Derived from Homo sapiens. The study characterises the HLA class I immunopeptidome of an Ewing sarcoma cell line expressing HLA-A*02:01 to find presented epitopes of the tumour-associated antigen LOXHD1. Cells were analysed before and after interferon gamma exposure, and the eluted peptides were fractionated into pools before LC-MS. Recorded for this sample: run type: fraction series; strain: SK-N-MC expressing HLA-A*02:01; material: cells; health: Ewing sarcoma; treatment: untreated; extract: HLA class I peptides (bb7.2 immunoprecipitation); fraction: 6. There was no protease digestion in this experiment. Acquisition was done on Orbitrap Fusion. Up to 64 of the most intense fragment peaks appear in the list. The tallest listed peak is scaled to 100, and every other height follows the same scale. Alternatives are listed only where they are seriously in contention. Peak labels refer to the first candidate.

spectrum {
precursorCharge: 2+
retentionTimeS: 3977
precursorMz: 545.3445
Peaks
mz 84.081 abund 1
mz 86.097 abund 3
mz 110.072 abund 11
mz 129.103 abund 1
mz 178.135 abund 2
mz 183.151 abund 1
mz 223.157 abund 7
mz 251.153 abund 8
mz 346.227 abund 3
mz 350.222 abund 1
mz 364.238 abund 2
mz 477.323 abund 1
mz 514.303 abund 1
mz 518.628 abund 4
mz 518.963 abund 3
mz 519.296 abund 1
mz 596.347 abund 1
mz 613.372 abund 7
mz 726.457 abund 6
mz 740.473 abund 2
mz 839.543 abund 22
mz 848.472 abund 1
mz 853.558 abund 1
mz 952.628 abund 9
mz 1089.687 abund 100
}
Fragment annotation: 613.372 = y5+ | 726.457 = y6+ | 839.543 = y7+ | 952.628 = y8+ | 251.153 = b2+ | 364.238 = b3+ | 477.323 = b4+ | 596.347 = y5-NH3+ | 346.227 = b3-H2O+ | 223.157 = a2+ | 1089.687 = precursor+ | 86.097 = immonium L/I | 110.072 = immonium H
Putative peptide: HLIIPLREV
Match confidence: 0.99
PTMs: none | Calculated monoisotopic mass: 1088.6706 Da | Error: +3.5 ppm | Intensity explained: 90% | Backbone bonds with an ion: 4 of 8 | From protein: TBC1 domain family member 9B (TBC1D9B, Q66K14) | Taxon: Homo sapiens | Neutral mass: 1088.674 Da | Residues the ladder does not order: P5-V9